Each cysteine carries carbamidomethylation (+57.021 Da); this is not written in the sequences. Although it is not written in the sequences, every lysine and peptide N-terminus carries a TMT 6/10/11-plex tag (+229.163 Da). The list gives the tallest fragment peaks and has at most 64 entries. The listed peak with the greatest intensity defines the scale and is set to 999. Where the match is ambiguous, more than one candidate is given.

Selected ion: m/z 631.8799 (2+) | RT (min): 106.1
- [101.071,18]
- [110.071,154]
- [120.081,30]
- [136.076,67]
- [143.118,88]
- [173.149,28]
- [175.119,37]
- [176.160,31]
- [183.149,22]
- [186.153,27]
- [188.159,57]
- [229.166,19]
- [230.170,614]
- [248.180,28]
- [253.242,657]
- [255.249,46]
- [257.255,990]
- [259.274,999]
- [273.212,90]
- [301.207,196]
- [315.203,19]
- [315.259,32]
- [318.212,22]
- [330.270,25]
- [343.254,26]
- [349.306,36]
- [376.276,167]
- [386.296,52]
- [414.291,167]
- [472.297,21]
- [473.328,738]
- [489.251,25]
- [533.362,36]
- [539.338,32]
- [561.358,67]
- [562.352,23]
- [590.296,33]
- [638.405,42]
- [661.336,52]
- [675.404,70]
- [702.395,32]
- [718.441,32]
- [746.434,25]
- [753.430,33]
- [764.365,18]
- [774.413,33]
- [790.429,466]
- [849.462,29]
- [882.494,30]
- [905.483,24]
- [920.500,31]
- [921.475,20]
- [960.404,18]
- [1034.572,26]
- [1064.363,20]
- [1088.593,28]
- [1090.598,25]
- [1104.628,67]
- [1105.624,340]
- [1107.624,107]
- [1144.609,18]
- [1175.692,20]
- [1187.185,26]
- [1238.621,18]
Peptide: ALFNDPK
Conf.: 98%
Could also be: n/a
Mods: only the fixed ones
Theoretical neutral mass: 1261.7436 Da
Precursor error: +1.3 ppm
Intensity explained: 37%
Backbone bonds with an ion: 6 of 6
Protein: Uncharacterized protein (MGAL_10B071818, A0A8B6D982)
Position in protein: 363-369
Organism: Mytilus galloprovincialis
Precursor neutral mass: 1261.745 Da
Residues whose order the peaks leave open: none
Labelled peaks:
- [101.071,18] (?)
- [110.071,154] (?)
- [120.081,30] (imm. F)
- [136.076,67] (?)
- [143.118,88] (?)
- [173.149,28] (?)
- [175.119,37] (?)
- [176.160,31] (?)
- [183.149,22] (?)
- [186.153,27] (?)
- [188.159,57] (?)
- [229.166,19] (?)
- [230.170,614] (tag ion)
- [248.180,28] (?)
- [253.242,657] (?)
- [255.249,46] (?)
- [257.255,990] (?)
- [259.274,999] (?)
- [273.212,90] (a_1+)
- [301.207,196] (b_1+)
- [315.203,19] (?)
- [315.259,32] (?)
- [318.212,22] (?)
- [330.270,25] (?)
- [343.254,26] (?)
- [349.306,36] (?)
- [376.276,167] (y_1+)
- [386.296,52] (a_2+)
- [414.291,167] (b_2+)
- [472.297,21] (?)
- [473.328,738] (y_2+)
- [489.251,25] (?)
- [533.362,36] (a_3+)
- [539.338,32] (?)
- [561.358,67] (b_3+)
- [562.352,23] (?)
- [590.296,33] (?)
- [638.405,42] (?)
- [661.336,52] (?)
- [675.404,70] (b_4+)
- [702.395,32] (y_4+)
- [718.441,32] (?)
- [746.434,25] (?)
- [753.430,33] (?)
- [764.365,18] (?)
- [774.413,33] (?)
- [790.429,466] (b_5+)
- [849.462,29] (y_5+)
- [882.494,30] (?)
- [905.483,24] (?)
- [920.500,31] (?)
- [921.475,20] (?)
- [960.404,18] (?)
- [1034.572,26] (?)
- [1064.363,20] (?)
- [1088.593,28] (?)
- [1090.598,25] (?)
- [1104.628,67] (?)
- [1105.624,340] (?)
- [1107.624,107] (?)
- [1144.609,18] (?)
- [1175.692,20] (?)
- [1187.185,26] (?)
- [1238.621,18] (?)

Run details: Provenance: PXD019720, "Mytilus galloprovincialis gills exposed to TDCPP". Source species: Mytilus galloprovincialis. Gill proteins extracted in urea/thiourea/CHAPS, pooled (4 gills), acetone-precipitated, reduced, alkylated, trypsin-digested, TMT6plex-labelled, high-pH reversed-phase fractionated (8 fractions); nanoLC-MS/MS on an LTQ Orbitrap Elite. Experimental condition: run type: fraction series; material: gills; mixed conditions: control, solvent control (acetone) and TDCPP 10 µg/L at 7 and 28 days; extract: high pH reversed-phase peptide fraction; fraction: fraction 6. The proteins underwent trypsin digestion. For these measurements the instrument was LTQ Orbitrap Elite.